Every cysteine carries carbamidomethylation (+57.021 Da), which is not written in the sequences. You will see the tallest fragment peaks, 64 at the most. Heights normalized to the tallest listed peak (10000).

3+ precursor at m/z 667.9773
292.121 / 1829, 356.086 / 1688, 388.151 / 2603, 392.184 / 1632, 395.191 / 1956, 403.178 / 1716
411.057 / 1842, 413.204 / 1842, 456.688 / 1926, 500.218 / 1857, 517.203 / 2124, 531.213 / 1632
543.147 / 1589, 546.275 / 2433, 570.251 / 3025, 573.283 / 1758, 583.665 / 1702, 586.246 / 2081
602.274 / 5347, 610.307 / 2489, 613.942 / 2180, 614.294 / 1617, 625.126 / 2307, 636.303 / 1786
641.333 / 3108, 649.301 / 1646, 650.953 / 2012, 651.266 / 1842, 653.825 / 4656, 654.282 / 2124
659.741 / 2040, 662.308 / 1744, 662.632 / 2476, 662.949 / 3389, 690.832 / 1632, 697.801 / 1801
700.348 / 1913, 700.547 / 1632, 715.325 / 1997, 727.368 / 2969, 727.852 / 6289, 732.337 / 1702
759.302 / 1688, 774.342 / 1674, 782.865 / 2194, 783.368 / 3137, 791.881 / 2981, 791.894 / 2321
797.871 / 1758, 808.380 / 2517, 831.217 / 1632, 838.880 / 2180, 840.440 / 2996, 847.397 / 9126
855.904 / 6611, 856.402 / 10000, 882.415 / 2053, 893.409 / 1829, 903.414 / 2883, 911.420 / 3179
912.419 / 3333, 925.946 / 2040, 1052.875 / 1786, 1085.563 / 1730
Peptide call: YQQEFSGAHNTVNIEHK
Chance of being right: 0.90
Calculated monoisotopic mass: 2000.9341 Da
Intensity explained: 37%
Backbone bonds with an ion: 8 of 16
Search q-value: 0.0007
Fragment ions: 413.204 -> y3, 840.440 -> y7, 546.275 -> y9^2, 610.307 -> y11^2, 653.825 -> y12^2, 727.368 -> y13^2, 791.881 -> y14^2, 855.904 -> y15^2, 573.283 -> y10-NH3^2, 782.865 -> y14-H2O^2, 783.368 -> y14-NH3^2, 847.397 -> y15-NH3^2, 911.420 -> y16-NH3^2, 531.213 -> b4-H2O, 392.184 -> a3, 662.308 -> parent-NH3^3, 856.402 -> y15^2 isotope

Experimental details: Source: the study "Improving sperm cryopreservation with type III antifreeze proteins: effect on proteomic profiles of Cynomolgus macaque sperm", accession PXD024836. Conditions of this sample: organism: Macaca fascicularis; material: sperm. Protease: trypsin. Data acquired on timsTOF Pro.